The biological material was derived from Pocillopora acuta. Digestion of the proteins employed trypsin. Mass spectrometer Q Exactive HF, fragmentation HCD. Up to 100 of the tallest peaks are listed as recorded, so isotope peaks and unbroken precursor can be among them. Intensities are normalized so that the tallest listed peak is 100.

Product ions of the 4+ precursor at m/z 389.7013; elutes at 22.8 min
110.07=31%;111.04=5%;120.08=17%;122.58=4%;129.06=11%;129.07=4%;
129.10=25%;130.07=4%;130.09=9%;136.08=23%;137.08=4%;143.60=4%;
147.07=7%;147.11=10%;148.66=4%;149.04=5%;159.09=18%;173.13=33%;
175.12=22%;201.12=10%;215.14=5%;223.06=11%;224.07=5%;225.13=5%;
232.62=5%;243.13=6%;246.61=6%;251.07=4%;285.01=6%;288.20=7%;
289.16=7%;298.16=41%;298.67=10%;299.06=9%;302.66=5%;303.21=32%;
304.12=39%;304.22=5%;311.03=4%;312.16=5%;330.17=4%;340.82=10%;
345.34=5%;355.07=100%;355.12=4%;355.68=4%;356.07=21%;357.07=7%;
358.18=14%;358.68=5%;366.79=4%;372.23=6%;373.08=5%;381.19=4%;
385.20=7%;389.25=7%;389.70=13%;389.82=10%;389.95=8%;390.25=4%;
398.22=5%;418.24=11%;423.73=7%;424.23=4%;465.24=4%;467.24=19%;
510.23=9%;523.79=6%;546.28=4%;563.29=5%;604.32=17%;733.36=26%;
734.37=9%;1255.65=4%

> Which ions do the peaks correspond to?
175.12 -> y1 | 303.21 -> y2 | 418.24 -> y3 | 604.32 -> y4 | 302.66 -> y4(2+) | 733.36 -> y5 | 423.73 -> y6(2+) | 467.24 -> y7(2+) | 523.79 -> y8(2+) | 381.19 -> b3 | 510.23 -> b4 | 312.16 -> b5(2+) | 143.60 -> y2-17(2+) | 358.18 -> y5-18(2+) | 246.61 -> b4-18(2+) | 385.20 -> precursor-18(4+) | 389.70 -> precursor(4+) | 110.07 -> immonium H | 159.09 -> immonium W | 304.22 -> y2 M+1 | 358.68 -> y5-18(2+) M+1 | 389.95 -> precursor(4+) M+1 | 424.23 -> y6(2+) M+1 | 734.37 -> y5 M+1

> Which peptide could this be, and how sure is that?
HKDELSLEWDKR
Assignment confidence: almost certain

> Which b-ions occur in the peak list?
b3, b4 and b5.

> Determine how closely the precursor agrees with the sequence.
Calculated m/z: 389.7020; error: -1.9 ppm.

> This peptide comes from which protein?
Spectrin beta chain (pdam_00022327, A0A3M6TEK8, Pocillopora damicornis), residues 1915 to 1926; number of other genes with the same peptide: 1.

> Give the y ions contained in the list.
y1, y2, y3, y4, y5, y6, y7 and y8.